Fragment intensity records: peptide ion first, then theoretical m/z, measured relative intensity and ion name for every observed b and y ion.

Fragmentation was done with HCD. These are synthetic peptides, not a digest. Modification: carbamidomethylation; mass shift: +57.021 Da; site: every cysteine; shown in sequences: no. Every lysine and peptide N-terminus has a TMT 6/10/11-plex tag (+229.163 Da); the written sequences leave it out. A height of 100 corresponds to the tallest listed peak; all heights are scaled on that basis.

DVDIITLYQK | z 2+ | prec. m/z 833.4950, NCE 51
```text
(345.197 48) = b(1)
(376.276 6) = y(1)
(444.266 10) = b(2)
(504.334 3) = y(2)
(559.292 100) = b(3)
(667.398 1) = y(3)
(672.377 13) = b(4)
(785.461 3) = b(5)
```

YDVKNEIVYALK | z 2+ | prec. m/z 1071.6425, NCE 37
```text
(376.276 100) = y(1)
(393.234 15) = b(1)
(489.360 61) = y(2)
(508.260 82) = b(2)
(560.397 49) = y(3)
(604.340 32) = b(6) 2+
(607.329 15) = b(3)
(660.882 30) = b(7) 2+
(710.416 32) = b(8) 2+
(723.460 59) = y(4)
(768.482 13) = y(9) 2+
(791.948 22) = b(9) 2+
(818.016 66) = y(10) 2+
(822.529 27) = y(5)
(827.466 29) = b(10) 2+
(875.529 16) = y(11) 2+
(884.008 6) = b(11) 2+
(935.613 19) = y(6)
(964.587 27) = b(4)
(1064.655 10) = y(7)
(1078.630 22) = b(5)
(1178.698 18) = y(8)
(1207.672 52) = b(6)
(1320.756 45) = b(7)
(1419.825 31) = b(8)
(1582.888 17) = b(9)
(1653.925 14) = b(10)
```

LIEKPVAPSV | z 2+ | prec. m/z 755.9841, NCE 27
```text
(205.118 1) = y(2)
(302.171 17) = y(3)
(343.254 9) = b(1)
(373.208 5) = y(4)
(456.338 5) = b(2)
(520.349 1) = b(5) 2+
(569.329 5) = y(6)
(569.884 22) = b(6) 2+
(585.381 6) = b(3)
(605.402 100) = b(7) 2+
(653.929 5) = b(8) 2+
(697.445 12) = b(9) 2+
(926.587 4) = y(7)
(942.639 6) = b(4)
(1055.630 3) = y(8)
(1138.760 3) = b(6)
(1168.714 5) = y(9)
(1209.797 7) = b(7)
```

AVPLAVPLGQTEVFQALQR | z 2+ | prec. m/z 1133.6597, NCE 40
```text
(175.119 8) = y(1)
(301.207 100) = b(1)
(303.178 2) = y(2)
(400.276 77) = b(2)
(416.262 2) = y(3)
(487.299 4) = y(4)
(610.413 22) = b(4)
(615.357 3) = y(5)
(681.450 32) = b(5)
(762.426 4) = y(6)
(780.518 14) = b(6)
(861.494 9) = y(7)
(1091.584 4) = y(9)
(1219.643 2) = y(10)
(1276.664 8) = y(11)
(1389.749 4) = y(12)
(1486.801 49) = y(13)
(1585.870 7) = y(14)
(1656.907 7) = y(15)
(1769.991 2) = y(16)
(1867.044 26) = y(17)
(1966.112 2) = y(18)
```

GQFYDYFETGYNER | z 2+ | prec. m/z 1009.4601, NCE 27
```text
(175.119 36) = y(1)
(287.192 14) = b(1)
(304.162 3) = y(2)
(415.250 26) = b(2)
(418.204 4) = y(3)
(562.319 19) = b(3)
(581.268 3) = y(4)
(638.289 10) = y(5)
(725.382 16) = b(4)
(739.337 34) = y(6)
(840.409 100) = b(5)
(868.380 6) = y(7)
(1003.472 18) = b(6)
(1015.448 11) = y(8)
(1150.541 13) = b(7)
(1178.511 61) = y(9)
(1279.583 17) = b(8)
(1293.538 8) = y(10)
(1380.631 6) = b(9)
(1437.652 4) = b(10)
(1456.602 10) = y(11)
(1600.716 3) = b(11)
(1603.670 5) = y(12)
(1843.801 3) = b(13)
```

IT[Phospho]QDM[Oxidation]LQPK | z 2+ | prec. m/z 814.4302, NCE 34
```text
(343.254 26) = b(1)
(376.276 12) = y(1)
(473.328 100) = y(2)
(524.268 5) = b(2)
(601.387 9) = y(3)
(652.327 2) = b(3)
(714.471 6) = y(4)
(767.354 8) = b(4)
(861.507 4) = y(5)
(976.534 2) = y(6)
(1104.592 3) = y(7)
(1155.532 2) = b(7)
```

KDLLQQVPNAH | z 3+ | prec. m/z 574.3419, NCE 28
```text
(156.077 89) = y(1)
(227.114 20) = y(2)
(294.218 2) = b(1) 2+
(341.157 3) = y(3)
(351.731 31) = b(2) 2+
(408.273 10) = b(3) 2+
(438.210 37) = y(4)
(464.815 12) = b(4) 2+
(528.845 22) = b(5) 2+
(537.278 3) = y(5)
(592.874 85) = b(6) 2+
(642.408 100) = b(7) 2+
(690.934 2) = b(8) 2+
(702.455 3) = b(2)
(747.956 21) = b(9) 2+
(783.474 31) = b(10) 2+
(815.539 1) = b(3)
(906.479 1) = y(8)
(928.623 2) = b(4)
(1019.563 2) = y(9)
(1056.682 2) = b(5)
(1184.740 2) = b(6)
(1283.809 5) = b(7)
```